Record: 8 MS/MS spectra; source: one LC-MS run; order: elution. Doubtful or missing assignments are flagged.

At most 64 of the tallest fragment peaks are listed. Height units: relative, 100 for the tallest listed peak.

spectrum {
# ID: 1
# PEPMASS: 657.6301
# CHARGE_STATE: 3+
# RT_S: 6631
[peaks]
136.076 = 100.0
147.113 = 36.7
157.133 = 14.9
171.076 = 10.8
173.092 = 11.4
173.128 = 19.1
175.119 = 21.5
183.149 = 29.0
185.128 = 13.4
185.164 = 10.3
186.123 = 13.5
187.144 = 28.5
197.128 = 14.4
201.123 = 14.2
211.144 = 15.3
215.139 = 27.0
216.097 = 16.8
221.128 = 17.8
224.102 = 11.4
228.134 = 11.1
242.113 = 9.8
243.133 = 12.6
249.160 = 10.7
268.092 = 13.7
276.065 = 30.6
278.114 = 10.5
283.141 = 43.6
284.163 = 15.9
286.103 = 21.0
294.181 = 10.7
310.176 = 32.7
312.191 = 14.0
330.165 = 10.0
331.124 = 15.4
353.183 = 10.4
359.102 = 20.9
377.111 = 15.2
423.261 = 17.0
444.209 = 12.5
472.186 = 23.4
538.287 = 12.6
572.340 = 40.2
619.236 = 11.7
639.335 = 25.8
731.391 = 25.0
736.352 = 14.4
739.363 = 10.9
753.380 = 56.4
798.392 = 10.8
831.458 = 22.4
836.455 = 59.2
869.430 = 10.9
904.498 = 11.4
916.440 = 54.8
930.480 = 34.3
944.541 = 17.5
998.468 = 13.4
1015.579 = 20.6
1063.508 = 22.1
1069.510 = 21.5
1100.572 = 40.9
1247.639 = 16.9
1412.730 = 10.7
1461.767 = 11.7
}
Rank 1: N(+0.98)C(+57.02)TIESTTFYNTDLYK
P(correct): 0.99
Competing matches: nothing close
Monoisotopic mass: 1969.8615 Da | Cleavages seen: 11 of 15 | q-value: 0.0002 | Source protein: Synaptic vesicle glycoprotein 2B (Sv2b, Q8BG39) | Residues: 491-506 | Observed mass: 1969.868 Da | Order taken from the database: N1-C2, I4-E5, S6-T8
Annotation:
- Y immonium, 136.076
- y1, 147.113
- b2, 276.065
- y2, 310.176
- internal IES, 330.165
- internal NTD, 331.124
- b3-H2O, 359.102
- b3, 377.111
- y3, 423.261
- internal NTDL, 444.209
- b4-H2O, 472.186
- y4, 538.287
- b5, 619.236
- y5, 639.335
- y6-NH3, 736.352
- y6, 753.380
- y7, 916.440
- y8, 1063.508

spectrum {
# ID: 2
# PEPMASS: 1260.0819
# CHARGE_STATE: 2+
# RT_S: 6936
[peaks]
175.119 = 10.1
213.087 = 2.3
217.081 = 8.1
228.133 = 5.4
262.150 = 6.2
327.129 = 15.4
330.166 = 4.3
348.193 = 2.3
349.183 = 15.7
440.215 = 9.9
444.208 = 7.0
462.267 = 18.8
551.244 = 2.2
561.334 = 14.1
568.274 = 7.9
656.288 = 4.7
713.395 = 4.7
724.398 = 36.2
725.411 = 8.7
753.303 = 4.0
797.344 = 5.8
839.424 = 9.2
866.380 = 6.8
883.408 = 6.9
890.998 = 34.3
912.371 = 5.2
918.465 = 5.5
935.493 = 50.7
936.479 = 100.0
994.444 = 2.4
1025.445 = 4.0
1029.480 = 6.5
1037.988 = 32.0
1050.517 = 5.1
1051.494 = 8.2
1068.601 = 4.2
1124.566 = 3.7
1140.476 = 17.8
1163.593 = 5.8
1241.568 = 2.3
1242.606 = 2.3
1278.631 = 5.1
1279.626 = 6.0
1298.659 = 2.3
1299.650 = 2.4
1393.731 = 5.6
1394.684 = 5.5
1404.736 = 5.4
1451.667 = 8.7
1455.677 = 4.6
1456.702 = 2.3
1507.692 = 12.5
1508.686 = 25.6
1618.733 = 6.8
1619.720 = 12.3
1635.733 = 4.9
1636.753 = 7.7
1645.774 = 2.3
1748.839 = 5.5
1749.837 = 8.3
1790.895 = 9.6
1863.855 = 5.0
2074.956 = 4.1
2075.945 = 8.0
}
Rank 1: TDLNPDNLQGGDDLDPN(+0.98)YVLSSR
P(correct): 0.80
Competing matches: nothing close
Observed mass: 2518.149 Da
Annotation:
- y1, 175.119
- internal PD, 213.087
- b2, 217.081
- internal LN, 228.133
- y2, 262.150
- internal NPD, 327.129
- b3, 330.166
- y3, 349.183
- internal DLNP, 440.215
- b4, 444.208
- y4, 462.267
- y5, 561.334
- internal PDNLQ, 568.274
- b6, 656.288
- y6, 724.398
- b7-NH3, 753.303
- y7, 839.424
- b8-NH3, 866.380
- b8, 883.408
- y8-H2O, 918.465
- y8, 936.479
- b9-NH3, 994.444
- y19-H2O²⁺, 1029.480
- y9, 1051.494
- y11, 1279.626
- y13, 1451.667
- y14, 1508.686
- y15-H2O, 1618.733
- y15-NH3, 1619.720
- y15, 1636.753
- y16, 1749.837
- y17, 1863.855
- y19, 2075.945

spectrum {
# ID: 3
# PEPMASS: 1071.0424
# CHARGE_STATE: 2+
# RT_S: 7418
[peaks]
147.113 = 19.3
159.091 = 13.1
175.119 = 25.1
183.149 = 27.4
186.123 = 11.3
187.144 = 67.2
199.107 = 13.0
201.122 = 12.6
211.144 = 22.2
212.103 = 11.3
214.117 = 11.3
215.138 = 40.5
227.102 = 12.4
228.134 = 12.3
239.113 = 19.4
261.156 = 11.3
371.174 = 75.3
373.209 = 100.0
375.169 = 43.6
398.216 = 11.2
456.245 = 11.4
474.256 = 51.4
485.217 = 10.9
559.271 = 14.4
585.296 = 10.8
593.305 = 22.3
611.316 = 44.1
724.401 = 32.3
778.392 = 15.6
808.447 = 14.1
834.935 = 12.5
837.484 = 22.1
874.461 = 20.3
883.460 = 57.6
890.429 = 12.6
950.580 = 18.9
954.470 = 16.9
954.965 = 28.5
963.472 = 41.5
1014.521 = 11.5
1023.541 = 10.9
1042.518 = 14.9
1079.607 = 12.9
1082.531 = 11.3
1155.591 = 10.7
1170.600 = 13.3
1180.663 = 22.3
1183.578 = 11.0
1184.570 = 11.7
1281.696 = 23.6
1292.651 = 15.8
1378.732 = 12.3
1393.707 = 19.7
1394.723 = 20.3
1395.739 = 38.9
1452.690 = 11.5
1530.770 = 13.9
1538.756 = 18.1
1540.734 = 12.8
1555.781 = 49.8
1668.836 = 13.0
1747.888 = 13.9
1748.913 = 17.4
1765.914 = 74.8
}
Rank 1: TIC(+57.02)PLC(+57.02)NTTELLLHTPEK picked at isotope +1
P(correct): 0.99
Competing matches: nothing close
Monoisotopic mass: 2139.0704 Da | Cleavages seen: 15 of 17 | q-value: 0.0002 | Source protein: Protein piccolo (Pclo, Q9QYX7) | Residues: 530-547 | Observed mass: 2140.070 Da (M+1 peak) | Order taken from the database: T1-I2, P16-E17
Annotation:
- y1, 147.113
- internal PL-CO, 183.149
- a2, 187.144
- internal TP, 199.107
- internal PL, 211.144
- b2, 215.138
- internal PE, 227.102
- internal HT, 239.113
- internal IC(+57.02)P, 371.174
- y3, 373.209
- b3, 375.169
- y4-H2O, 456.245
- y4, 474.256
- internal PLC(+57.02)N, 485.217
- b5, 585.296
- y5-H2O, 593.305
- y5, 611.316
- y6, 724.401
- y13²⁺, 778.392
- y14²⁺, 834.935
- y7, 837.484
- y15-H2O²⁺, 874.461
- y15²⁺, 883.460
- y8, 950.580
- y16-H2O²⁺, 954.470
- y16-NH3²⁺, 954.965
- y16²⁺, 963.472
- y9, 1079.607
- y10, 1180.663
- y11, 1281.696
- y12-NH3, 1378.732
- y12, 1395.739
- y13-NH3, 1538.756
- y13, 1555.781
- y14, 1668.836
- y15-H2O, 1747.888
- y15-NH3, 1748.913
- y15, 1765.914

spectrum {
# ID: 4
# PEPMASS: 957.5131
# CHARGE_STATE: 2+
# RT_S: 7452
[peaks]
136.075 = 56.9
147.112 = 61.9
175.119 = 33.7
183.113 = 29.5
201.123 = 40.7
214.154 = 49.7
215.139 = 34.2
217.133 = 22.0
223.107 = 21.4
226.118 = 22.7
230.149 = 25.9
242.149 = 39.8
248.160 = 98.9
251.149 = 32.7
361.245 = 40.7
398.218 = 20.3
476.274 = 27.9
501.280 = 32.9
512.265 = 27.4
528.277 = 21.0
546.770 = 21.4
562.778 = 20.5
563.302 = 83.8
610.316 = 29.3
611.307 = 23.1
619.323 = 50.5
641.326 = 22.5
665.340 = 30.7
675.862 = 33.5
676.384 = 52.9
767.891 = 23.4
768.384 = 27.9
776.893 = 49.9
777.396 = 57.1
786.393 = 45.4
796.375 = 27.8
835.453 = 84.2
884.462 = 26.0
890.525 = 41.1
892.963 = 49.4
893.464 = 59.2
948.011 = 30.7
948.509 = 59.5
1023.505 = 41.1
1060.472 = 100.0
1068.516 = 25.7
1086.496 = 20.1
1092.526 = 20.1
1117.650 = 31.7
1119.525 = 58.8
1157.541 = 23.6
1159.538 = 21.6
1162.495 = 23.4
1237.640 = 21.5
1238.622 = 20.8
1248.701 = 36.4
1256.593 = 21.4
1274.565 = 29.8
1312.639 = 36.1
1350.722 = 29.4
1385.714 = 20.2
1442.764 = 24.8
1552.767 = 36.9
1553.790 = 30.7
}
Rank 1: KN(+0.98)GGLGHMNITLLSDITK picked at isotope +1
P(correct): 0.90
Competing matches: nothing close
Monoisotopic mass: 1912.0088 Da | Cleavages seen: 14 of 17 | Source protein: Thioredoxin-dependent peroxide reductase, mitochondrial (Prdx3, P20108) | Residues: 150-167 | Observed mass: 1913.012 Da (M+1 peak) | Order taken from the database: G3-L5, N9-I10
Annotation:
- y1, 147.112
- internal LS-H2O, 183.113
- internal LS, 201.123
- internal IT, 215.139
- b2-H2O, 226.118
- y2-H2O, 230.149
- y2, 248.160
- y3, 361.245
- y4, 476.274
- b10²⁺, 512.265
- b6, 528.277
- b11²⁺, 562.778
- y5, 563.302
- b12-H2O²⁺, 610.316
- b12²⁺, 619.323
- b7, 665.340
- b13²⁺, 675.862
- y6, 676.384
- b15-H2O²⁺, 767.891
- b15-NH3²⁺, 768.384
- b15²⁺, 776.893
- b15²⁺ 13C, 777.396
- b8, 796.375
- y16²⁺, 835.453
- y17-NH3²⁺, 884.462
- y8, 890.525
- y17²⁺, 892.963
- y17²⁺ 13C, 893.464
- precursor-H2O²⁺, 948.011
- precursor-NH3²⁺, 948.509
- b10, 1023.505
- y10, 1117.650
- b12, 1237.640
- y11, 1248.701
- b13, 1350.722
- y13, 1442.764
- b15, 1552.767

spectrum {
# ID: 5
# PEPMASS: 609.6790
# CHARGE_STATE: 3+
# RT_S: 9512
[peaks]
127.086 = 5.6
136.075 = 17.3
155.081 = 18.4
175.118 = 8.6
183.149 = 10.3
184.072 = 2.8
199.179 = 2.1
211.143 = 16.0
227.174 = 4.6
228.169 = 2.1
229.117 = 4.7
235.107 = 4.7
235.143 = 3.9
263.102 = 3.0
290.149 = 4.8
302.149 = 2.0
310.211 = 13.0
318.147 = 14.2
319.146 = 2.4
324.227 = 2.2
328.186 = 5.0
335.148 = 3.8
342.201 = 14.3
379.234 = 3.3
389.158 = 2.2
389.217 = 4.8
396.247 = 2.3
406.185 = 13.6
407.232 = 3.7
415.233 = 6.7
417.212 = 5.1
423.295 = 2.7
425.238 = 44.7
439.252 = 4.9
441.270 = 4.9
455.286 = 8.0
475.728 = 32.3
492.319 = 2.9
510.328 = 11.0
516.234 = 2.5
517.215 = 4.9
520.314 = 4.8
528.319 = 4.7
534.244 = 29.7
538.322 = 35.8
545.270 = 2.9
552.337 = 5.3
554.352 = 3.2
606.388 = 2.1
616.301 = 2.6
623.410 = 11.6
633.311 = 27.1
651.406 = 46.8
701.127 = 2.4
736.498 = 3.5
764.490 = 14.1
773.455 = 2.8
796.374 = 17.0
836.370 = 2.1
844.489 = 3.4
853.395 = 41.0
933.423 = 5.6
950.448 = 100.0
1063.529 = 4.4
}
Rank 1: PLVDILILPGYVQAC(+57.02)R
P(correct): 0.99
Competing matches: nothing close
Monoisotopic mass: 1826.0124 Da | Cleavages seen: 14 of 15 | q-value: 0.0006 | Source protein: Claudin-11 (Cldn11, Q60771) | Residues: 67-82 | Observed mass: 1826.015 Da | Order taken from the database: P1-L2
Annotation:
- internal PG-CO, 127.086
- Y immonium, 136.075
- internal PG, 155.081
- y1, 175.118
- a2, 183.149
- internal IL-CO, 199.179
- b2, 211.143
- internal IL, 227.174
- internal DI, 229.117
- b3, 310.211
- internal ILP, 324.227
- internal LVD, 328.186
- y2, 335.148
- internal DIL, 342.201
- y3-NH3, 389.158
- y3, 406.185
- b4-H2O, 407.232
- internal PGYV, 417.212
- b4, 425.238
- internal LVDI, 441.270
- internal DILI, 455.286
- y8²⁺, 475.728
- a5, 510.328
- y4-H2O, 516.234
- y4-NH3, 517.215
- b5-H2O, 520.314
- y4, 534.244
- b5, 538.322
- internal PGYVQ, 545.270
- a6, 623.410
- y5, 633.311
- b6, 651.406
- a7, 736.498
- b7, 764.490
- y6, 796.374
- y7-NH3, 836.370
- y7, 853.395
- y8-NH3, 933.423
- y8, 950.448
- y9, 1063.529

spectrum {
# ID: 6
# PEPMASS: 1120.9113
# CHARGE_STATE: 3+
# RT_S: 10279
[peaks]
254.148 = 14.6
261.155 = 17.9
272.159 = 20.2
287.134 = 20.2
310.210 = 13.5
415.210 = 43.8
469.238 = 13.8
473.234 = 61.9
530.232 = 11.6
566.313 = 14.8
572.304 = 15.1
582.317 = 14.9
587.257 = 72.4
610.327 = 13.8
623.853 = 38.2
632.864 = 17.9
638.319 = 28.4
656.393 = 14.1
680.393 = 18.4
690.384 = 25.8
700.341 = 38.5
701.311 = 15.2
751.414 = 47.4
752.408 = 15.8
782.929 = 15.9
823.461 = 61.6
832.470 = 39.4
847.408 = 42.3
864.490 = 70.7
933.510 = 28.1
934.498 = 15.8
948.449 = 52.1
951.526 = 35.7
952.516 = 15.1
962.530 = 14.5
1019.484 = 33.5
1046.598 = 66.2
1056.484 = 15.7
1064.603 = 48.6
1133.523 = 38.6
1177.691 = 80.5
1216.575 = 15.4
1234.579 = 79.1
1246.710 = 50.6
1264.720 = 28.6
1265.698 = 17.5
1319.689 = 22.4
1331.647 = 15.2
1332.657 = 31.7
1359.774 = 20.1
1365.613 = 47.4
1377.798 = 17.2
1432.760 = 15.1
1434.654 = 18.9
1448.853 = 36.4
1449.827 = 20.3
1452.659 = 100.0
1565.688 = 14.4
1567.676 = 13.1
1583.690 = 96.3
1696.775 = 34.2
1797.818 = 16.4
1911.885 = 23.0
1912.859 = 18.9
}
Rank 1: AVTTQHLLSIISLANTLMSMTNATFIGDHMK picked at isotope +1
P(correct): 0.99
Competing matches: nothing close
Monoisotopic mass: 3358.7087 Da | Cleavages seen: 24 of 30 | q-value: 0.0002 | Source protein: WD repeat-containing protein 7 (Wdr7, Q920I9) | Residues: 885-915 | Observed mass: 3359.712 Da (M+1 peak) | Order taken from the database: A1-T3, T4-H6, H29-K31
Annotation:
- b3-H2O, 254.148
- b3, 272.159
- internal ANT, 287.134
- y3, 415.210
- y4, 530.232
- y5, 587.257
- a6, 610.327
- b12-H2O²⁺, 623.853
- b12²⁺, 632.864
- b6, 638.319
- b13-H2O²⁺, 680.393
- y6, 700.341
- b7, 751.414
- b16-H2O²⁺, 823.461
- b16²⁺, 832.470
- y7, 847.408
- b8, 864.490
- b9-H2O, 933.510
- b9-NH3, 934.498
- y8, 948.449
- b9, 951.526
- y9, 1019.484
- b10-H2O, 1046.598
- b10, 1064.603
- y10, 1133.523
- b11, 1177.691
- y11-H2O, 1216.575
- y11, 1234.579
- b12-H2O, 1246.710
- b12, 1264.720
- b13-H2O, 1359.774
- y12, 1365.613
- b13, 1377.798
- y13-H2O, 1434.654
- b14, 1448.853
- y13, 1452.659
- y14-H2O, 1565.688
- y14, 1583.690
- y15, 1696.775
- y16, 1797.818
- y17, 1911.885

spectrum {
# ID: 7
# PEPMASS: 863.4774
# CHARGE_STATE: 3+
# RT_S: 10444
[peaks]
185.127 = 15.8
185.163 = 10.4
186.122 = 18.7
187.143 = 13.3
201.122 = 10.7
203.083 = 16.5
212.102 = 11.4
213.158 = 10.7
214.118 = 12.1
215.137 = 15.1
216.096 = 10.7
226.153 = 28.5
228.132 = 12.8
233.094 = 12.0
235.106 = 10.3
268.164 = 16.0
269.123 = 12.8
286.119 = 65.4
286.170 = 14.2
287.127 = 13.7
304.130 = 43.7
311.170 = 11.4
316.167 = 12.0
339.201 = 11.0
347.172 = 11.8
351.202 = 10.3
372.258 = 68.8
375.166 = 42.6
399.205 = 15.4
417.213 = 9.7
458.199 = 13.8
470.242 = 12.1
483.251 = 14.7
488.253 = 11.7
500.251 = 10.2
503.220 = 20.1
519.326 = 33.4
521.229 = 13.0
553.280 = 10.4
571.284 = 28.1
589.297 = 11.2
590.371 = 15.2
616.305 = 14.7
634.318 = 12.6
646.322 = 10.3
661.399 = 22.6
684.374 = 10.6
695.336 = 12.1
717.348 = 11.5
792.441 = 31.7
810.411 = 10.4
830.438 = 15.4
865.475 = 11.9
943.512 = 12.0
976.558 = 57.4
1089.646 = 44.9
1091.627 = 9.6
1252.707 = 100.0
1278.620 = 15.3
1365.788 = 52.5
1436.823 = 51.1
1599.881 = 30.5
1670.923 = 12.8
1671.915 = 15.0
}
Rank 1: ATMALTLGGTAYAIYLLAMAAFPKK picked at isotope +1
P(correct): 0.99
Competing matches: nothing close
Monoisotopic mass: 2586.3954 Da | Cleavages seen: 16 of 24 | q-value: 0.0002 | Source protein: Cytochrome c oxidase subunit 7A2, mitochondrial (Cox7a2, P48771) | Residues: 57-81 | Observed mass: 2587.410 Da (M+1 peak) | Order taken from the database: A1-M3, G8-T10, L17-A18, P23-K25
Annotation:
- internal AL, 185.127
- internal LT-CO, 187.143
- internal MA, 203.083
- internal LT, 215.137
- internal GGT, 216.096
- internal PK, 226.153
- internal LGG, 228.132
- internal TM, 233.094
- internal AY, 235.106
- b3-H2O, 286.119
- b3, 304.130
- internal MAL, 316.167
- a4, 347.172
- y3, 372.258
- b4, 375.166
- internal TMAL, 417.213
- b5-H2O, 470.242
- b5, 488.253
- y4, 519.326
- b6-H2O, 571.284
- b6, 589.297
- y6, 661.399
- b7-H2O, 684.374
- y7, 792.441
- y18²⁺, 943.512
- y9, 976.558
- y10, 1089.646
- y11, 1252.707
- y12, 1365.788
- y13, 1436.823
- y14, 1599.881
- y15, 1670.923
- y15 13C, 1671.915

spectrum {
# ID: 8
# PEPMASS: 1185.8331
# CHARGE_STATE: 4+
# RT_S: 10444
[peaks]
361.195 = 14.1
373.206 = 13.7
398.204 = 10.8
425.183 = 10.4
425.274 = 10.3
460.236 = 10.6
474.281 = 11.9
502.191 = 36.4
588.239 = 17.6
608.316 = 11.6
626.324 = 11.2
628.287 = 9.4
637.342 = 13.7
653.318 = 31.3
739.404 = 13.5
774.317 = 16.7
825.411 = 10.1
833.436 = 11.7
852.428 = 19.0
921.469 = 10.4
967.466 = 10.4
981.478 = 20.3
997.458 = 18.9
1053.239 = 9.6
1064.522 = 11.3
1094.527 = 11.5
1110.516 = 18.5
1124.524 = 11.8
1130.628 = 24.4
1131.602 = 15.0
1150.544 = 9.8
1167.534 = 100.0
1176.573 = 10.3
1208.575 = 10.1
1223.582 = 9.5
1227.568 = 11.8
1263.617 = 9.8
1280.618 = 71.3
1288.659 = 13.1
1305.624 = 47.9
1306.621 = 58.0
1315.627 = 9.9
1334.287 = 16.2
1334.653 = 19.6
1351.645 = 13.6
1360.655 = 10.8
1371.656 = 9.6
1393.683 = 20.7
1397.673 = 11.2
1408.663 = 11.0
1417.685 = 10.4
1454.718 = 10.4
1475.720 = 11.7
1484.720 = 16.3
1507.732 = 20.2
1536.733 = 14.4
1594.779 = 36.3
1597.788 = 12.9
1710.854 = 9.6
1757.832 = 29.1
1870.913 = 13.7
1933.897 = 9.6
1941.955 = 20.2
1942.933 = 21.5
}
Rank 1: GWAPTLIGYSM(+15.99)QGLC(+57.02)KFGFYEVFKALYSNILGEENTYLWR picked at isotope +2
P(correct): 0.75
Competing matches: GWAPTLIGYSM(+15.99)Q(+0.98)GLC(+57.02)KFGFYEVFKALYSNILGEENTYLWR picked at isotope +1 (0.10)
Source protein: Solute carrier family 25 member 3 (Slc25a3, Q8VEM8) | Residues: 117-156 | Observed mass: 4739.303 Da (M+2 peak)
Annotation under the best match:
- y2, 361.195
- internal PTLI, 425.274
- y3, 474.281
- b6-H2O, 608.316
- b6, 626.324
- y4, 637.342
- b7, 739.404
- y6, 852.428
- y7, 981.478
- y8, 1110.516
- y9, 1167.534
- y10, 1280.618
- b35³⁺, 1334.287
- y34³⁺, 1371.656
- y11, 1393.683
- y23-H2O²⁺, 1397.673
- y12, 1507.732
- y13, 1594.779
- y14, 1757.832
- y15, 1870.913
- y16, 1941.955

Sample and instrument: In terms of species, the sample is from Mus musculus. Recorded for this sample: genotype: wild type. The protein sample was treated with trypsin for digestion. The instrument in this experiment was Q Exactive Plus; ions were fragmented by HCD.